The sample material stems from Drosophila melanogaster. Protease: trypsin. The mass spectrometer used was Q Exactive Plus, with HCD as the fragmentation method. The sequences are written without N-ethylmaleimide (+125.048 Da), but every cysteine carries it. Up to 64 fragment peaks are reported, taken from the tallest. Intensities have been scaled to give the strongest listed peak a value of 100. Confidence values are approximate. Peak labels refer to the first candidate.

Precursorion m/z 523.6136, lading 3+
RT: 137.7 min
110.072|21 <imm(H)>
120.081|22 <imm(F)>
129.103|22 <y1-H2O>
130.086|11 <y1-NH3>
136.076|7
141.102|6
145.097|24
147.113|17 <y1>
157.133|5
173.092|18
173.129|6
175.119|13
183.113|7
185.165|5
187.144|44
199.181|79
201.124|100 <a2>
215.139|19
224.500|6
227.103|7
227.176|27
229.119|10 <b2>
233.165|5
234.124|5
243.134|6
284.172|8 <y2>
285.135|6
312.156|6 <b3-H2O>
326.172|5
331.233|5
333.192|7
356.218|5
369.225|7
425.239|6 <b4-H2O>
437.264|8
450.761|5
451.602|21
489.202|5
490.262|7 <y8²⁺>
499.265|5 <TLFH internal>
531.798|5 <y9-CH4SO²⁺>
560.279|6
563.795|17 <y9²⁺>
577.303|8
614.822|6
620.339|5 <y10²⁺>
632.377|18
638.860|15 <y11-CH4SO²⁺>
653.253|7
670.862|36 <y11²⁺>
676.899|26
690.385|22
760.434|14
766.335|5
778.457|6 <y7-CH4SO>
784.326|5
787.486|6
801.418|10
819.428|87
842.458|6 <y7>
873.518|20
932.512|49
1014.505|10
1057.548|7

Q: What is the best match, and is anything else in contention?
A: DITLFHAM(ox)NILHK [0.99]